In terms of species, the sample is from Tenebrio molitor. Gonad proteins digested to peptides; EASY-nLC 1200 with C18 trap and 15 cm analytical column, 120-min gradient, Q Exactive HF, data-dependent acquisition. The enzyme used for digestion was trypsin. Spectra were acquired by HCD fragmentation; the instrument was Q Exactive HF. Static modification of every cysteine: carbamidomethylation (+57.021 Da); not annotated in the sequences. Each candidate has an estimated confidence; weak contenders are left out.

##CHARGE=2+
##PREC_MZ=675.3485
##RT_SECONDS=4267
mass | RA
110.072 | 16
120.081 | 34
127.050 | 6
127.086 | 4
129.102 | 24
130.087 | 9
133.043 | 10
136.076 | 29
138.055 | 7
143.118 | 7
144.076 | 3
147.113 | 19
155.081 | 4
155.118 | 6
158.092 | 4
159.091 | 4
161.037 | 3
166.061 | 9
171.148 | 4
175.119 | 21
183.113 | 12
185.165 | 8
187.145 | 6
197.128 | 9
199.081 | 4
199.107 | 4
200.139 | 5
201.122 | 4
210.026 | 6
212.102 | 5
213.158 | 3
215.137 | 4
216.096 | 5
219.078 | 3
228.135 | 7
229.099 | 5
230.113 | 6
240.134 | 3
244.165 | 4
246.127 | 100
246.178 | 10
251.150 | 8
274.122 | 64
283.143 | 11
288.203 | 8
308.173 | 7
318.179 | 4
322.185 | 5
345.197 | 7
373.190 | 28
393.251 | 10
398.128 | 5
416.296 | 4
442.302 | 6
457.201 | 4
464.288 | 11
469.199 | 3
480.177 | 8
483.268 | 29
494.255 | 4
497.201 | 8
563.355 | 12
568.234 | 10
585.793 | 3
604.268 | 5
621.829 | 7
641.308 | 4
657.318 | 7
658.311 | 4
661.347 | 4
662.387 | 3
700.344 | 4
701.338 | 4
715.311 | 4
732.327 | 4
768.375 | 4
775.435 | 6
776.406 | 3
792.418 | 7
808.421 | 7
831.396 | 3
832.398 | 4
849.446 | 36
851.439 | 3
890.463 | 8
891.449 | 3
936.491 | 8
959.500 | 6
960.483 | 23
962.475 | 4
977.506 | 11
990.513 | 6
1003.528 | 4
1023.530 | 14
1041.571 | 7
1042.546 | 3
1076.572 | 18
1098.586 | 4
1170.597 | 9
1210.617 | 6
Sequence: CLVQGGGDVAFVK
Match confidence: 99%
Elemental formula: C59H96N16O18S | Calculated monoisotopic mass: 1348.6809 Da | Error: +1.1 ppm | Cleavages seen: 9 of 12 | Protein: Transferrin-like domain-containing protein (GEV33_008718, A0A8J6LC27) | Position in protein: 870-882 | Species: Tenebrio molitor | Measured neutral mass: 1348.682 Da | Stretches of unproven order: C1-L2, G6-D8
Fragment matches: 120.081 = imm(F), 129.102 = y1-H2O, 130.087 = y1-NH3, 133.043 = a1, 147.113 = y1, 185.165 = int. LV-CO, 200.139 = int. VQ-CO, 213.158 = int. LV, 228.135 = int. VQ, 246.127 = a2, 246.178 = y2, 274.122 = b2, 318.179 = int. VAF, 345.197 = a3, 373.190 = b3, 393.251 = y3, 464.288 = y4, 563.355 = y5, 792.418 = y8, 849.446 = y9, 959.500 = y10-H2O, 960.483 = y10-NH3, 977.506 = y10, 1076.572 = y11